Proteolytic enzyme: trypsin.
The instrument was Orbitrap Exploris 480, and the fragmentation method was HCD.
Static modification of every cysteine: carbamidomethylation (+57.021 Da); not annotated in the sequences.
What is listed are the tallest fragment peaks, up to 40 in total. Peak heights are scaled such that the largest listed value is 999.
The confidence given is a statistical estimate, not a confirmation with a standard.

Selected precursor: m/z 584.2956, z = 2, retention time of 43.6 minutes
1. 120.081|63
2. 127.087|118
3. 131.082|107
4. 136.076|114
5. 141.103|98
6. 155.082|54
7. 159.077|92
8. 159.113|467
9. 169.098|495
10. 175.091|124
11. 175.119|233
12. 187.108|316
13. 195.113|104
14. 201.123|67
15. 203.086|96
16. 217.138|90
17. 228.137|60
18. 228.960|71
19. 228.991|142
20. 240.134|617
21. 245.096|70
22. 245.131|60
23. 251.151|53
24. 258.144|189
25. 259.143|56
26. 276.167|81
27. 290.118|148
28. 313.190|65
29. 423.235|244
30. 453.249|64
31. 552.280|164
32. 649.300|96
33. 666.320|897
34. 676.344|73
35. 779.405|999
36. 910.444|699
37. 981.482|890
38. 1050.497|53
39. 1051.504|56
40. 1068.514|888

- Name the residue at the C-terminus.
  R (arginine).

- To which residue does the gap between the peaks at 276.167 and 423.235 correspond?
  A gap of 147.068 fits phenylalanine (F), residue mass 147.068.

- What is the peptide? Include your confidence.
  1. VSAMLNEFTR [0.99]

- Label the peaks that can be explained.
  779.405 [y6], 666.320 [y5], 981.482 [y8], 1068.514 [y9], 910.444 [y7], 240.134 [b3-18], 169.098 [b2-18], 159.113 [a2], 187.108 [b2], 423.235 [y3], 175.119 [y1], 258.144 [b3], 552.280 [y4], 290.118 [internal SAM], 175.091 [internal AM-28], 131.082 [internal SA-28], 649.300 [y5-17], 203.086 [internal AM], 159.077 [internal SA], 217.138 [internal ML-28], 276.167 [y2], 120.081 [imm F], 245.131 [internal ML], 259.143 [y2-17], 1051.504 [y9-18 M+1], 1050.497 [y9-18]

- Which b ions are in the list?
  b2 and b3.

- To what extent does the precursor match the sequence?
  Theory gives m/z 584.2950; the error is then +1.1 ppm.

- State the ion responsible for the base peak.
  At m/z 779.405: y6, corresponding to the last 6 residues (LNEFTR), charge 1+.